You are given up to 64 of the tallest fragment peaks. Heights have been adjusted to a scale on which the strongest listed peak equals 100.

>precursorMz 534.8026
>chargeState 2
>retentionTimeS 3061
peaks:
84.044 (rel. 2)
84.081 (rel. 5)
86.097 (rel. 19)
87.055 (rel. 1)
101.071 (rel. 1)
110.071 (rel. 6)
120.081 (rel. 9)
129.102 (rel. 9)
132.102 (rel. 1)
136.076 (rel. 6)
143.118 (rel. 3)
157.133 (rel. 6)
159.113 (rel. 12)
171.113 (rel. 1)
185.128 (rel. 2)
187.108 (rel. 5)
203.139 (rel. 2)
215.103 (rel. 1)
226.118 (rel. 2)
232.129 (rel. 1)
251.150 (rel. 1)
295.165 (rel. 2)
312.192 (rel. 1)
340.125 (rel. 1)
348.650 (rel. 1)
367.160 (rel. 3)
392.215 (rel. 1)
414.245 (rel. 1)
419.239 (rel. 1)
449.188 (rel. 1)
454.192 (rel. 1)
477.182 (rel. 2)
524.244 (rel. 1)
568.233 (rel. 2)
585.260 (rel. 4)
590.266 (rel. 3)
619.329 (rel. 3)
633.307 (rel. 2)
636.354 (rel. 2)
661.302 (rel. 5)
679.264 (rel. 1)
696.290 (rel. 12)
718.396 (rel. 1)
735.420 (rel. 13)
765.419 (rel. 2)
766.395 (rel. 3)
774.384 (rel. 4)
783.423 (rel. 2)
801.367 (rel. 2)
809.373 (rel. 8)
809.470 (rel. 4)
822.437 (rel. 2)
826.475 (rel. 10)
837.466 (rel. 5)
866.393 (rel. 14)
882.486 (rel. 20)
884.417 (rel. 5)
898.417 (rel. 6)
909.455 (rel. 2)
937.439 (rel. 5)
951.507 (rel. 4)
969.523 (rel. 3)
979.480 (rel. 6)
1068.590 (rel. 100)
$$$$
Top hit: SVFPRLHNV, 0.98
PTMs: none
Chemical formula: C49H77N15O12
Theoretical neutral mass: 1067.5876 Da
Error: +2.8 ppm
Share of listed intensity explained: 55%
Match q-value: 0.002
Protein match: Unhealthy ribosome biogenesis protein 2 homolog (URB2, Q14146)
Residues: 1365-1373
Protein's organism: Homo sapiens
Measured neutral mass: 1067.591 Da
Identified fragments: 232.129 (y2), 735.420 (y6), 882.486 (y7), 187.108 (b2), 837.466 (b7), 419.239 (b7++), 951.507 (b8), 215.103 (y2-NH3), 718.396 (y6-NH3), 159.113 (a2), 809.470 (a7), 1068.590 (prec), 86.097 (imm L/I), 87.055 (imm N), 110.071 (imm H), 120.081 (imm F)
Likely interfering peptide: ALSDHHIYL, 2+, precursor 534.78. Ions: 132.102 (y1), 185.128 (b2), 295.165 (y2), 524.244 (b5), 661.302 (b6), 774.384 (b7), 884.417 (y7), 937.439 (b8)

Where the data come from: Origin (species): Homo sapiens. No protease was added before measurement. The data come from Orbitrap Fusion.